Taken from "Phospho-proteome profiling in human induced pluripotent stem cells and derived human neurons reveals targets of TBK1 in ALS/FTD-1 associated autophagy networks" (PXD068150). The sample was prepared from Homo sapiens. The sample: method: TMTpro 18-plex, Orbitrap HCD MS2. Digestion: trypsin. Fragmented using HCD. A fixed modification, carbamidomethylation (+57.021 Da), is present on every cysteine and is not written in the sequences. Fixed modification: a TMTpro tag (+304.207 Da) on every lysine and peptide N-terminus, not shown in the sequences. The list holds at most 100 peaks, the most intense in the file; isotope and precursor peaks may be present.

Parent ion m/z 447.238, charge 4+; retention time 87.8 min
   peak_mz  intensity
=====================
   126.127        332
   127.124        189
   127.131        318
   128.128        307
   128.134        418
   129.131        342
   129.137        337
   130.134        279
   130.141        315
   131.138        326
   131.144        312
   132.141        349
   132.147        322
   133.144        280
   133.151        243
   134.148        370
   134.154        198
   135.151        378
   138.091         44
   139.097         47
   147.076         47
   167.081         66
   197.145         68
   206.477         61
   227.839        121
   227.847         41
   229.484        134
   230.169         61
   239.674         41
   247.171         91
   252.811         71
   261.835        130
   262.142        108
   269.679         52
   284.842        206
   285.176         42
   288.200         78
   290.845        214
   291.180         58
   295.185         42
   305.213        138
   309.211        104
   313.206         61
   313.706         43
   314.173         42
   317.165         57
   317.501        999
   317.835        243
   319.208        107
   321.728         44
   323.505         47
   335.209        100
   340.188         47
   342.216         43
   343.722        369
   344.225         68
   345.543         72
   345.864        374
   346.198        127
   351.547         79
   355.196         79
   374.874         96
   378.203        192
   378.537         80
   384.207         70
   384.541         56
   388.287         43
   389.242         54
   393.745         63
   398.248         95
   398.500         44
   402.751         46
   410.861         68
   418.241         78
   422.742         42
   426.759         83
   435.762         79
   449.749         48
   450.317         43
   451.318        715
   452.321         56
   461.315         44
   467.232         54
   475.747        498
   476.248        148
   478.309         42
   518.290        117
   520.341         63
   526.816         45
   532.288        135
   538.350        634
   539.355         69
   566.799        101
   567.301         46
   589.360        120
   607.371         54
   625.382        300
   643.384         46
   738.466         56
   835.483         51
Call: RRS[+79.9663]PS[+79.9663]LSSK
Estimated confidence: 0.99
Other candidates: nothing close
PTMs: phosphorylation on S3 and phosphorylation on S5; Formula: C57[13C]14H128N18[15N]4O26P2; Theoretical neutral mass: 1784.9196 Da; Explained intensity: 61%; Protein's organism: Homo sapiens; Neutral mass: 1784.923 Da; Stretches of unproven order: P4-S5
Interpreted peaks: 126.13 is reporter ion | 127.12 is reporter ion | 127.13 is reporter ion | 128.13 is reporter ion | 128.13 is reporter ion | 129.13 is reporter ion | 129.14 is reporter ion | 130.13 is reporter ion | 130.14 is reporter ion | 131.14 is reporter ion | 131.14 is reporter ion | 132.14 is reporter ion | 132.15 is reporter ion | 133.14 is reporter ion | 133.15 is reporter ion | 134.15 is reporter ion | 134.15 is reporter ion | 135.15 is reporter ion | 206.48 is b2+++ | 262.14 is b3+++ | 269.68 is y2++ | 305.21 is intact tag | 309.21 is b2++ | 343.72 is b3-H3PO4++ | 344.23 is b3-H3PO4++ iso1 | 422.74 is precursor-H3PO4++++ | 451.32 is y1+ | 452.32 is y1+ iso1 | 461.32 is b1+ | 475.75 is b5-H3PO4++ | 476.25 is b5-H3PO4++ iso1 | 520.34 is y2-H2O+ | 532.29 is b6-H3PO4++ | 538.35 is y2+ | 539.36 is y2+ iso1 | 607.37 is y3-H2O+ | 625.38 is y3+ | 738.47 is y4+